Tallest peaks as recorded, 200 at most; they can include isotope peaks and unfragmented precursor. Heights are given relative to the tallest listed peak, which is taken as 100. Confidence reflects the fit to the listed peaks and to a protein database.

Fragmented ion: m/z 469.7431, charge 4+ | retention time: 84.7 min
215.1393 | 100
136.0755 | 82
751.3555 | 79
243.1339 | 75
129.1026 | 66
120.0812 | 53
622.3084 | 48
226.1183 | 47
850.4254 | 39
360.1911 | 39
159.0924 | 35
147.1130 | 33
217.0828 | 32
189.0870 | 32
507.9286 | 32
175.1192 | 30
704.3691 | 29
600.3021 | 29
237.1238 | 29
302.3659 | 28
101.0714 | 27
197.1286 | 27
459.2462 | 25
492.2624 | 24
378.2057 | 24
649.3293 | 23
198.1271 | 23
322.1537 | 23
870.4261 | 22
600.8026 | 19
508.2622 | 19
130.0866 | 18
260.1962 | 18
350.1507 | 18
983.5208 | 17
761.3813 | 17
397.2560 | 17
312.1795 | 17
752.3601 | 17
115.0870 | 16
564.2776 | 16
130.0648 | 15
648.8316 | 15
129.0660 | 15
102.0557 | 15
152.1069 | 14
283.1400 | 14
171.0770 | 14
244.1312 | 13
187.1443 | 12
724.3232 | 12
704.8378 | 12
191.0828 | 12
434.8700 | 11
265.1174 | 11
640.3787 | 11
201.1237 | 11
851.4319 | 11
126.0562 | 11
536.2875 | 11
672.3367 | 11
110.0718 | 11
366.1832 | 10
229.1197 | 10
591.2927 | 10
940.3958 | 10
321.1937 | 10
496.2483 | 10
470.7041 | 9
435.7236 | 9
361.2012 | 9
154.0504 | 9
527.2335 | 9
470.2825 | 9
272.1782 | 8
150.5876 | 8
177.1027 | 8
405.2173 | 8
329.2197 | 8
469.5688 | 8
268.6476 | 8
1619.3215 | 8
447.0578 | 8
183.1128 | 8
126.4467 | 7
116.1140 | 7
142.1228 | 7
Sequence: LTYWISELDDKDHIK (99%)
PTMs: none
Chemical formula: C86H130N20O27
Error: +1.0 ppm
Intensity explained: 37%
Neutral mass: 1874.943 Da
Stretches of unproven order: L1-T2, S6-E7, K11-D12
Marked peaks: imm E = 102.0557, imm H = 110.0718, y1-H2O = 129.1026, y1-NH3 = 130.0866, imm Y = 136.0755, y1 = 147.1130, imm W = 159.0924, a2 = 187.1443, b2-H2O = 197.1286, b2 = 215.1393, y2 = 260.1962, y5-NH3++ = 312.1795, b3-H2O = 360.1911, b3 = 378.2057, y3 = 397.2560, y7++ = 435.7236, y8++ = 492.2624, a4 = 536.2875, b4 = 564.2776, y10-H2O++ = 591.2927, y10++ = 600.3021, y10++ 13C = 600.8026, y5 = 640.3787, y7 = 870.4261, y8 = 983.5208

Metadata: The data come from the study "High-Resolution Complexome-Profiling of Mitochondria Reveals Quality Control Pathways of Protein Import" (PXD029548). Derived from Saccharomyces cerevisiae. Sample conditions: material: isolated mitochondria; extract: digitonin-solubilised protein complexes, blue native gel slice; fraction: gel slice 113. Digestion of the proteins employed trypsin. Analysis was carried out on Orbitrap Exploris 480.